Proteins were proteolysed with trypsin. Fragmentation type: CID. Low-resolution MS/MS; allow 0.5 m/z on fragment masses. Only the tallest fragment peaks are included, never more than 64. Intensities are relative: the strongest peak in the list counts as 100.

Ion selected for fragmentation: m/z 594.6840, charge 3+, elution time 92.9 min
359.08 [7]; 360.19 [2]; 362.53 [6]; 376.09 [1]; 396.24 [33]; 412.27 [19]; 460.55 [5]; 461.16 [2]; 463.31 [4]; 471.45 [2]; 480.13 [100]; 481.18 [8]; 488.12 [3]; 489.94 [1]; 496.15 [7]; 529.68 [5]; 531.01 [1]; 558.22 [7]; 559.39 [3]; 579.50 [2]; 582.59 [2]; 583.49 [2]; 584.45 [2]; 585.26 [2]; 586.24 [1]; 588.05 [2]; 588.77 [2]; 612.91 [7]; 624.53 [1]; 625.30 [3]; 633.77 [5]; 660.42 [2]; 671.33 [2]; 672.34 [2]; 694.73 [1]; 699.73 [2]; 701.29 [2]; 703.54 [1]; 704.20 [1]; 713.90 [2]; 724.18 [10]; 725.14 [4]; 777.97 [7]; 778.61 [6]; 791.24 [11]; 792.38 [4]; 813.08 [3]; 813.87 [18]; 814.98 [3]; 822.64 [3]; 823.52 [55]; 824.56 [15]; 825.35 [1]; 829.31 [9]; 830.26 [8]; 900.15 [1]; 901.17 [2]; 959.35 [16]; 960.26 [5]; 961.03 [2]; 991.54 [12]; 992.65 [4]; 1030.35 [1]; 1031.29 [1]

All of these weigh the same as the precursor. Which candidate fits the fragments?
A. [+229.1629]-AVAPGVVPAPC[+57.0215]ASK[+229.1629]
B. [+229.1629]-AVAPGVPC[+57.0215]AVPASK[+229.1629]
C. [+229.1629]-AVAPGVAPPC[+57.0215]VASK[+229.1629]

A
The number of matched b and y ions is 14 for A, 8 for B and 8 for C.

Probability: 99%
What each peak is: y_1-17 at 359.08; y_1-17+i at 360.19; y_5(2+) at 396.24; b_7(2+) at 412.27; y_2 at 463.31; y_7(2+) at 480.13; b_9(2+) at 496.15; y_8(2+) at 529.68; b_5 at 625.30; b_6 at 724.18; b_6+i at 725.14; y_5 at 791.24; y_5+i at 792.38; b_7 at 823.52; b_7+i at 824.56; y_7 at 959.35; y_7+i at 960.26; b_9 at 991.54; b_9+i at 992.65